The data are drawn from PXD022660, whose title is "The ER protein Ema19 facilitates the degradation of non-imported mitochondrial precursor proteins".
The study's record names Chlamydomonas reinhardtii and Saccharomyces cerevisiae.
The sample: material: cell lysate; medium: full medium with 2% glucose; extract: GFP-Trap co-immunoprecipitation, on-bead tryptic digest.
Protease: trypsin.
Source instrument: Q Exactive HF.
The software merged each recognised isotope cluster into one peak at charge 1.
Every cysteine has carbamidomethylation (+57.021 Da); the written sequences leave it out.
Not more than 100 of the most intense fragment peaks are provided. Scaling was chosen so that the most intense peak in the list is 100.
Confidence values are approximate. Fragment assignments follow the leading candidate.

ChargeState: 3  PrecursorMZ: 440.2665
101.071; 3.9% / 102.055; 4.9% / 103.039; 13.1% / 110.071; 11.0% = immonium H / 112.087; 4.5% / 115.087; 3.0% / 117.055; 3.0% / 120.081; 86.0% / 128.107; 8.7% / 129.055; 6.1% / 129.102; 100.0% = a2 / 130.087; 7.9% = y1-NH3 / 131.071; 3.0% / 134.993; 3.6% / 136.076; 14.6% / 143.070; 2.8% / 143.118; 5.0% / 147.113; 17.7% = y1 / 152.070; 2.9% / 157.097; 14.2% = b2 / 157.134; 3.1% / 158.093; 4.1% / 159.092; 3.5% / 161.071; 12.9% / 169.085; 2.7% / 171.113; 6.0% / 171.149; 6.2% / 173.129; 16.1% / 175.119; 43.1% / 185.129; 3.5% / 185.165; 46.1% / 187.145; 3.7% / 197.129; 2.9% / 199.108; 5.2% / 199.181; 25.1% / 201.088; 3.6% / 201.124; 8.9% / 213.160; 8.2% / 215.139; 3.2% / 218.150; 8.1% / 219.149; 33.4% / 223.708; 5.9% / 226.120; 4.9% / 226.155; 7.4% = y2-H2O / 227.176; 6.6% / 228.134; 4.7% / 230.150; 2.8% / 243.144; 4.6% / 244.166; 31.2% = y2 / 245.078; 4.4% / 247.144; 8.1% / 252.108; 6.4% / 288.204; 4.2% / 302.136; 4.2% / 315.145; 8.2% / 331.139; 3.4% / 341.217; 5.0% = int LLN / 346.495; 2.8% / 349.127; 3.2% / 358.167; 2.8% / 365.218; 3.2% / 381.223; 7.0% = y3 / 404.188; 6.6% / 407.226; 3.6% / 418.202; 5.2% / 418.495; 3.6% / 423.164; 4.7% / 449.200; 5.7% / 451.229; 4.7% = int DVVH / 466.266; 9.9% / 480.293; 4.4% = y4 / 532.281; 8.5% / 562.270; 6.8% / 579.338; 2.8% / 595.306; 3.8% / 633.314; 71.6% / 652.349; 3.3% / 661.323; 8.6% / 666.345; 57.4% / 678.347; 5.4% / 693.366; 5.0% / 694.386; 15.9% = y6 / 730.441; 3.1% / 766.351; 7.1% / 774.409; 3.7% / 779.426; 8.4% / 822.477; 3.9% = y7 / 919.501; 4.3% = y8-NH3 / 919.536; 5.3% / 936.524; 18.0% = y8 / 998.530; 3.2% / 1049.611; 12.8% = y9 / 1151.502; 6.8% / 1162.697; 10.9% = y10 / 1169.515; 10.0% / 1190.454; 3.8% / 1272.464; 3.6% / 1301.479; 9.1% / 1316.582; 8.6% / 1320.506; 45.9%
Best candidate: GVLLNKDVVHPK (prob. 0.99)
Mods: none; Chemical formula: C60H103N17O16; Intensity explained: 25%; Bond coverage: 9 of 11; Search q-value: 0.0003; Species: Saccharomyces cerevisiae; Precursor neutral mass: 1317.778 Da; Residues the ladder does not order: G1-V2, D7-V8